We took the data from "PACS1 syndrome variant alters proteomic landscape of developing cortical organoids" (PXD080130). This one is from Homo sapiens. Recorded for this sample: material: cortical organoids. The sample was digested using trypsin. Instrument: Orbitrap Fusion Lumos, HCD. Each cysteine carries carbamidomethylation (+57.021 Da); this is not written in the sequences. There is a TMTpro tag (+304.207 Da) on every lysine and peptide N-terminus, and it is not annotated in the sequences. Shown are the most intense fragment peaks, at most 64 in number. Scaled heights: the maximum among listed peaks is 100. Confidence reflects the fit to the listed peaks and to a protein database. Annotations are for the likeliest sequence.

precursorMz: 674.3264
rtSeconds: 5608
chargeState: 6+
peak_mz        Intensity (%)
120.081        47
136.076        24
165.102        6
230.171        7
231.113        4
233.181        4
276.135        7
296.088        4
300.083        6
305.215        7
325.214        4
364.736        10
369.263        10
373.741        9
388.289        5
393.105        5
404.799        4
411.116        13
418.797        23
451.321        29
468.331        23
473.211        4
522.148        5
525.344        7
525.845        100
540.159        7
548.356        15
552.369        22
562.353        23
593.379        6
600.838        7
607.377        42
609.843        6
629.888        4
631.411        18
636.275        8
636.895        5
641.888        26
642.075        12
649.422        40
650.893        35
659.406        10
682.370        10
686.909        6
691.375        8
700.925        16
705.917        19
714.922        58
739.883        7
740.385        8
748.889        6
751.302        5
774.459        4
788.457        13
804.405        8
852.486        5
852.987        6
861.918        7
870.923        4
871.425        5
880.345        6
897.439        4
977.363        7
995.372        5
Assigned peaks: b4++ 525.845 | b7++ 714.922 | imm. F 120.081 | b5++ 607.377 | y3 649.422 | b6++ 650.893 | y1 451.321 | b6-H2O++ 641.888 | imm. Y 136.076 | b3++ 468.331 | b2++ 418.797 | y2 552.369 | b7-H2O++ 705.917 | y3-H2O 631.411 | b8++ 788.457 | y4-H2O++ 364.736 | y10-H3PO4++ 682.370 | b1++ 369.263 | y4++ 373.741 | y12-H3PO4++ 804.405 | y11-H3PO4++ isotope 740.385 | int(QF) 276.135 | y13-H3PO4++ 861.918 | y9-H3PO4++ 600.838 | y11-H3PO4++ 739.883 | intact tag 305.215 | b9++ isotope 852.987 | b9++ 852.486 | y3++ 325.214 | y14-H3PO4++ 897.439
Likeliest peptide: KVVDYSQFQESDDADEDYGRDS(ph)GPPTK (90%) / KVVDYSQFQES(ph)DDADEDYGRDSGPPTK (5%)
The peaks do not settle the modification site.
Modified residues: phosphorylation on S22
Mass error: +0.0 ppm
Intensity explained: 72%
From protein: Nuclear ubiquitous casein and cyclin-dependent kinase substrate 1 (NUCKS1, Q9H1E3)
Species: Homo sapiens
Stretches of unproven order: E10-G23